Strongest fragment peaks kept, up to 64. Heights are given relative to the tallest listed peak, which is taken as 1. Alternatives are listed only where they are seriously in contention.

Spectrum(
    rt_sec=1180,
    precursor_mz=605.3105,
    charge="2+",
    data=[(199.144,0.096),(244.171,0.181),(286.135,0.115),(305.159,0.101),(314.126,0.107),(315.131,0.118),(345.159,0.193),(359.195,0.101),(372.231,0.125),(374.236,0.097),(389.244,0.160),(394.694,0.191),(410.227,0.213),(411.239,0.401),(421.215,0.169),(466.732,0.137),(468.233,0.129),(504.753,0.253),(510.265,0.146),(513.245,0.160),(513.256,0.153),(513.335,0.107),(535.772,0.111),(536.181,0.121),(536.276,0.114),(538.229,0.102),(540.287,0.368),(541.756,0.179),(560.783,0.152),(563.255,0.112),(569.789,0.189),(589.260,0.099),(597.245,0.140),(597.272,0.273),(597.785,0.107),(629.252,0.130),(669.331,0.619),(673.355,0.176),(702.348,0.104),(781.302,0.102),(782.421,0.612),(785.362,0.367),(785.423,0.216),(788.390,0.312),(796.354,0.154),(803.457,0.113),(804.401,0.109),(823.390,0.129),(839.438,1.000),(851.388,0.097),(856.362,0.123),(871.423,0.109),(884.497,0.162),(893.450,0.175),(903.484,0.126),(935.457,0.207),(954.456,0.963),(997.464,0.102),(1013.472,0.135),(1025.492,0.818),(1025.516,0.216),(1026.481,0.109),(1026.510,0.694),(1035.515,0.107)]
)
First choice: ALAN(deam)GIEEVHR
Conf.: very strong
Modified residues: deamidation on N4 | Theoretical neutral mass: 1208.6150 Da | Backbone bonds with an ion: 9 of 10 | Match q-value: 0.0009 | Protein's organism: Homo sapiens | Measured neutral mass: 1208.606 Da | Order not fixed by the main ion series: V9-H10
Fragment annotation:
839.438,y7+
954.456,y8+
1025.492,y9+
669.331,y5+
782.421,y6+
411.239,y3+
540.287,y4+
569.789,y10++
513.256,y9++
560.783,y10-H2O++
1035.515,b10+

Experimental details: The origin of the sample is Homo sapiens. The sample: material: esophagogastric junction tissue. Protein cleavage by trypsin. Instrument: autoflex.